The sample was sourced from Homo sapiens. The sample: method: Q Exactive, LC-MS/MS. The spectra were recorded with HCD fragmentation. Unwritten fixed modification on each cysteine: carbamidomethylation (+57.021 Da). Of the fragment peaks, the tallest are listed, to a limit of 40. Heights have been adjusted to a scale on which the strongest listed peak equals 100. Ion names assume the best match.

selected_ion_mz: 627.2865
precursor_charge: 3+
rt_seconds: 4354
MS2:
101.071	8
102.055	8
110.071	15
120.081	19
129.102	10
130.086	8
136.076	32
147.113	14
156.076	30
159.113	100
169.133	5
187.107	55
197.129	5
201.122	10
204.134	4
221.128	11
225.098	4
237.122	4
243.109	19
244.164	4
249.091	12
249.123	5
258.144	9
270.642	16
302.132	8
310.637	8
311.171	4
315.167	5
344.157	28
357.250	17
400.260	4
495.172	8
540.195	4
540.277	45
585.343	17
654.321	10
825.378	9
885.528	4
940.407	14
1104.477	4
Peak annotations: 110.071 (Imm-H) | 136.076 (Imm-Y) | 156.076 (y(1)) | 159.113 (a(2)) | 169.133 (internal-PV-CO) | 187.107 (b(2)) | 197.129 (internal-PV) | 201.122 (internal-VT) | 225.098 (y(2)-H2O) | 243.109 (y(2)) | 249.091 (internal-TM[Oxidation]) | 258.144 (b(3)) | 270.642 (y(5)^2+) | 311.171 (internal-NPV) | 315.167 (b(4)) | 344.157 (y(3)) | 540.277 (y(5)) | 654.321 (y(6)) | 825.378 (y(8)) | 940.407 (y(9))
Plausible peptides:
* SVAGLTM[Oxidation]TYDGNNPVTSH (confident)
Formula: C78H122N22O30S
Monoisotopic mass: 1878.8418 Da
Matched intensity: 72%
Measured neutral mass: 1878.838 Da
Residues whose order the peaks leave open: S1-V2, L5-Y9, G11-N12, P14-V15